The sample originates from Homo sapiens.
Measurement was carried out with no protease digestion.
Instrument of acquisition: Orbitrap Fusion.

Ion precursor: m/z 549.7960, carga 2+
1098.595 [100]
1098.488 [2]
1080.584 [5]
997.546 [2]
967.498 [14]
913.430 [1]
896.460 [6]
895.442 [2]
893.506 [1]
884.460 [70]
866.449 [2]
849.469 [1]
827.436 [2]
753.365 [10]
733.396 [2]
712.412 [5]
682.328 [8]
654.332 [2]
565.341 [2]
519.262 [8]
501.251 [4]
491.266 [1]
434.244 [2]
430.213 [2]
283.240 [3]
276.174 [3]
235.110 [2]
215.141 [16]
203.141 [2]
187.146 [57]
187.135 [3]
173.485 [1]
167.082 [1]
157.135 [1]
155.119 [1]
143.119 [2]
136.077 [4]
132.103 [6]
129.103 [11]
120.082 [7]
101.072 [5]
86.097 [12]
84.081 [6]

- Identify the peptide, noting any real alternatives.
  1. TIGDFKAYAL, firm, 99%

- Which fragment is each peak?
  p+ (1098.595) | y8+ (884.460) | a2+ (187.146) | b2+ (215.141) | b9+ (967.498) | imm. L/I (86.097) | imm. F (120.082) | imm. K-NH3 (84.081) | y1+ (132.103) | b8+ (896.460) | y6+ (712.412) | imm. Y (136.077) | int. FK (276.174) | y5+ (565.341) | y2+ (203.141) | y7+ (827.436) | y8-H2O+ (866.449) | int. AY (235.110) | b7+ (733.396) | y9+ (997.546) | int. KAYA (434.244)

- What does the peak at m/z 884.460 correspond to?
  m/z 884.460 is assigned as y8+, that is, the last 8 residues (GDFKAYAL), charge 1+.